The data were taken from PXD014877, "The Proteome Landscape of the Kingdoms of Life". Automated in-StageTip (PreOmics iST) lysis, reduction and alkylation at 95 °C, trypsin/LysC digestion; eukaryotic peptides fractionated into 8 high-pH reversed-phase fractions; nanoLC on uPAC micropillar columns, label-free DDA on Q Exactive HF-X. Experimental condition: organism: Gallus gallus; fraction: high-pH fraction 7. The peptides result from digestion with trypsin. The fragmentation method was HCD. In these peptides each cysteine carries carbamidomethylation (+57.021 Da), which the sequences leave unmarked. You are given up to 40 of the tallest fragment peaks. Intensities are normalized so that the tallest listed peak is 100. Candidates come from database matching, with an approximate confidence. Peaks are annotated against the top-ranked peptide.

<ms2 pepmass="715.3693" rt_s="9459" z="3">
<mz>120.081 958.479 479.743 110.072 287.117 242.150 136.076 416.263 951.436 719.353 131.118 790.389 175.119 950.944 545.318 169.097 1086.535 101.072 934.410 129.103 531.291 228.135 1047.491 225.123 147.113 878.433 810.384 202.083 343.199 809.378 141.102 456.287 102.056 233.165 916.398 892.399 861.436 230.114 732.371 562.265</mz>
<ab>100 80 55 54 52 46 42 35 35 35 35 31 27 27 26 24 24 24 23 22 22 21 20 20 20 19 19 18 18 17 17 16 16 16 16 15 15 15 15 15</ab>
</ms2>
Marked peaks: 175.119 (y1+), 416.263 (y4+), 531.291 (y5+), 719.353 (y7+), 790.389 (y8+), 861.436 (y9+), 958.479 (y10+), 479.743 (y10++), 1086.535 (y12+), 202.083 (b2+), 562.265 (b5+), 732.371 (b7+), 141.102 (internal AP-CO), 169.097 (internal AP), 228.135 (internal LN), 242.150 (internal AAV), 120.081 (imm(F))
Rank 1: SNFNVAVLNVGAPAAGMN[+0.9840]AAVR (very high, 99%)
Formula: C92H150N28O29S
Calculated mass: 2143.0844 Da
Explained intensity: 51%